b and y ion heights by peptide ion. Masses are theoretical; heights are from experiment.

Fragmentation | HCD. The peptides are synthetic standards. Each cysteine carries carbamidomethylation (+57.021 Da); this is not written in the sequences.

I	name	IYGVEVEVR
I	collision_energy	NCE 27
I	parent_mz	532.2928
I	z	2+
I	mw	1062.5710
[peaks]
175.119 [0.020] [y1+]  274.187 [0.040] [y2+]  277.155 [0.190] [b2+]  334.176 [0.100] [b3+]  403.230 [0.030] [y3+]
433.245 [0.020] [b4+]  475.751 [0.070] [y8++]  502.298 [0.080] [y4+]  631.341 [0.260] [y5+]  730.409 [0.060] [y6+]
787.431 [1.000] [y7+]  950.494 [0.270] [y8+]
$$$$

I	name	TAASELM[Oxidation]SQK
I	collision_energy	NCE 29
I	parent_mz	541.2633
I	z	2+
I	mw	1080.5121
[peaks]
147.113 [0.160] [y1+]  173.092 [0.800] [b2+]  244.129 [0.210] [b3+]  331.161 [0.050] [b4+]  362.203 [0.130] [y3+]
419.702 [0.060] [y7++]  455.221 [0.070] [y8++]  460.204 [0.040] [b5+]  509.239 [0.140] [y4+]  622.323 [0.220] [y5+]
751.365 [0.190] [y6+]  838.398 [0.670] [y7+]  909.435 [1.000] [y8+]  980.472 [0.080] [y9+]
$$$$

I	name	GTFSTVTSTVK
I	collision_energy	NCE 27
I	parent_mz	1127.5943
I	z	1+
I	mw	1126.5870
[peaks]
347.229 [0.120] [y3+]  434.261 [0.510] [y4+]  535.309 [1.000] [y5+]  593.293 [0.140] [b6+]  634.377 [0.320] [y6+]
694.341 [0.200] [b7+]  735.425 [0.180] [y7+]  822.457 [0.180] [y8+]  882.420 [0.130] [b9+]  969.525 [0.100] [y9+]
981.489 [0.150] [b10+]
$$$$

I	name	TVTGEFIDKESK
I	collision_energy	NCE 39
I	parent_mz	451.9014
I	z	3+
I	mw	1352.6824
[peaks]
147.113 [0.343] [y1+]  201.123 [0.614] [b2+]  234.145 [0.800] [y2+]  360.200 [0.057] [y6++]  363.187 [0.428] [y3+]
433.735 [0.157] [y7++]  491.282 [0.686] [y4+]  526.767 [0.057] [y9++]  577.290 [0.014] [y10++]  606.309 [1.000] [y5+]
719.393 [0.643] [y6+]  866.462 [0.500] [y7+]  995.504 [0.086] [y8+]  1052.526 [0.129] [y9+]
$$$$

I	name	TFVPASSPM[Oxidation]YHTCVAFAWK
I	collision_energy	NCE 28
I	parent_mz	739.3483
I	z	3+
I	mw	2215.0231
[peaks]
147.113 [0.040] [y1+]  249.123 [0.850] [b2+]  333.192 [0.080] [y2+]  348.192 [0.140] [b3+]  404.229 [0.050] [y3+]
551.298 [0.030] [y4+]  622.335 [0.030] [y5+]  763.850 [0.180] [y12++]  807.366 [0.060] [y13++]  850.882 [0.180] [y14++]
881.434 [0.030] [y7+]  886.400 [0.130] [y15++]  934.927 [1.000] [y16++]  982.482 [0.040] [y8+]  984.461 [0.080] [y17++]
1119.540 [0.040] [y9+]
$$$$

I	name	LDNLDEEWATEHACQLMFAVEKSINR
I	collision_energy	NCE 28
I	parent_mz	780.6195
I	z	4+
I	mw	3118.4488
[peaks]
175.119 [0.062] [y1+]  229.118 [0.554] [b2+]  289.162 [0.031] [y2+]  309.190 [0.062] [y5++]  343.161 [0.831] [b3+]
373.711 [0.031] [y6++]  402.246 [0.046] [y3+]  423.246 [0.062] [y7++]  456.245 [0.123] [b4+]  458.764 [0.123] [y8++]
489.278 [0.277] [y4+]  532.298 [0.123] [y9++]  571.272 [0.062] [b5+]  597.819 [0.062] [y10++]  601.971 [0.046] [y15+++]
617.373 [0.261] [y5+]  644.985 [0.031] [y16+++]  654.361 [0.062] [y11++]  678.668 [0.123] [y17+++]  700.315 [0.015] [b6+]
702.347 [0.185] [y18+++]  746.416 [0.323] [y6+]  764.374 [0.354] [y19+++]  798.405 [0.092] [y13++]  807.388 [0.261] [y20+++]
829.357 [0.031] [b7+]  833.924 [0.169] [y14++]  845.484 [0.231] [y7+]  850.402 [0.338] [y21+++]  888.744 [1.000] [y22+++]
902.453 [0.200] [y15++]  906.878 [0.046] [b15++]  916.521 [0.277] [y8+]  926.439 [0.231] [y23+++]  964.453 [0.323] [y24+++]
966.975 [0.108] [y16++]  1002.796 [0.231] [y25+++]  1017.498 [0.277] [y17++]  1053.017 [0.308] [y18++]  1063.589 [0.292] [y9+]
1146.057 [0.169] [y19++]  1194.630 [0.123] [y10+]  1210.578 [0.062] [y20++]  1275.099 [0.046] [y21++]  1307.714 [0.046] [y11+]
1332.613 [0.092] [y22++]  1435.773 [0.015] [y12+]  1666.840 [0.015] [y14+]
$$$$

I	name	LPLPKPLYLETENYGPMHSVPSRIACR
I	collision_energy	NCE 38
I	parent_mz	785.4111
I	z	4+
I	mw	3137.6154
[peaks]
175.119 [0.610] [y1+]  211.144 [1.000] [b2+]  324.228 [0.100] [b3+]  335.150 [0.060] [y2+]  394.877 [0.050] [y10+++]
406.187 [0.110] [y3+]  430.232 [0.060] [y7++]  461.792 [0.030] [b8++]  519.271 [0.100] [y4+]  523.282 [0.230] [y9++]
549.376 [0.040] [b5+]  591.812 [0.390] [y10++]  657.332 [0.100] [y11++]  705.858 [0.280] [y12++]  734.369 [0.520] [y13++]
815.901 [0.190] [y14++]  859.457 [0.120] [y7+]  872.922 [0.240] [y15++]  922.576 [0.060] [b8+]  935.498 [0.040] [b25+++]
937.443 [0.100] [y16++]  987.967 [0.150] [y17++]  1045.557 [0.060] [y9+]  1052.489 [0.080] [y18++]  1190.562 [0.070] [y20++]
1295.631 [0.050] [y22++]
$$$$